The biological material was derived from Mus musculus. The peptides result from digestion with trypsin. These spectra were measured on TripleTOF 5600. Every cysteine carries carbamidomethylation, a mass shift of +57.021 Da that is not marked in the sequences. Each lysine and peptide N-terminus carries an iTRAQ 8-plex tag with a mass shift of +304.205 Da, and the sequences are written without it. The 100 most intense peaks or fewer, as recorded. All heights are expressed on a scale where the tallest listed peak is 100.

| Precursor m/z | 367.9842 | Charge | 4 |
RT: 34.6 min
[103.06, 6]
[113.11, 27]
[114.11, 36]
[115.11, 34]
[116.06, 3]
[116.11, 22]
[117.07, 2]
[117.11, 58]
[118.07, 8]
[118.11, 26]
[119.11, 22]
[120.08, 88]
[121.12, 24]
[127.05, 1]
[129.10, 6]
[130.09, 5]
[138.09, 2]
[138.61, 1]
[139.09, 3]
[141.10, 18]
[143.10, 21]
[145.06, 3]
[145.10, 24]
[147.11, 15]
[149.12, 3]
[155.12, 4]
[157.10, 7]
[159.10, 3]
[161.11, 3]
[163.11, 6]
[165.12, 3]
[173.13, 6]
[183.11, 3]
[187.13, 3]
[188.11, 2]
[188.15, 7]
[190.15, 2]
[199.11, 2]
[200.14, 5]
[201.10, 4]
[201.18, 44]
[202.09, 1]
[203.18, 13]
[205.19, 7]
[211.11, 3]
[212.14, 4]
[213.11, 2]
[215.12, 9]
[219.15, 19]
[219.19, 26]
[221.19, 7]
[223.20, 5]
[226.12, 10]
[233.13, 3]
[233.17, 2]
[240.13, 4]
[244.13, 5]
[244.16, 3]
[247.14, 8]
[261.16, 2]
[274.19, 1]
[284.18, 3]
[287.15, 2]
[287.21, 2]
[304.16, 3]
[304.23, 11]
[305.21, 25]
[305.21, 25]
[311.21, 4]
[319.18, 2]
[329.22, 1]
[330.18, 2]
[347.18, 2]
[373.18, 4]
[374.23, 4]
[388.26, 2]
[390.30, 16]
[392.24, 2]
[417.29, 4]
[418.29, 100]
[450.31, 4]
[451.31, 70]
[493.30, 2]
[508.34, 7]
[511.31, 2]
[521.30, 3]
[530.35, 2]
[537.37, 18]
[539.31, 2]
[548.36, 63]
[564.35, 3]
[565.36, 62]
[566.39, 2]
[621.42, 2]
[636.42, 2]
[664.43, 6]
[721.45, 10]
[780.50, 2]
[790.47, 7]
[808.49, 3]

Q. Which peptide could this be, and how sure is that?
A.
#1 LFVGSIPK (99%)

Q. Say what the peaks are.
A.
| m/z | ion |
|---|---|
| 451.31 | y1 |
| 548.36 | y2 |
| 418.29 | b1 |
| 565.36 | b2 |
| 664.43 | b3 |
| 721.45 | b4 |
| 808.49 | b5 |
| 530.35 | y2-H2O |
| 790.47 | b5-H2O |
| 390.30 | a1 |
| 537.37 | a2 |
| 636.42 | a3 |
| 129.10 | int. VG-CO |
| 145.06 | int. GS |
| 157.10 | int. VG |
| 219.15 | int. FV-CO |
| 244.13 | int. VGS |
| 247.14 | int. FV |
| 304.16 | int. FVG |
| 305.21 | whole tag |
| 113.11 | reporter ion |
| 114.11 | reporter ion |
| 115.11 | reporter ion |
| 116.11 | reporter ion |
| 117.11 | reporter ion |
| 118.11 | reporter ion |
| 119.11 | reporter ion |
| 121.12 | reporter ion |

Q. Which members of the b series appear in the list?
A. b1, b2, b3, b4 and b5.

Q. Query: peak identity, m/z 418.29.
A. The identity of the m/z 418.29 peak is b1: the first residue (L), charge 1+.

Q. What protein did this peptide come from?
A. Heterogeneous nuclear ribonucleoprotein Q (Syncrip, Q7TMK9), residues 245 to 252 (shared; other genes: 1).

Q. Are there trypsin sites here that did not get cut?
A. No.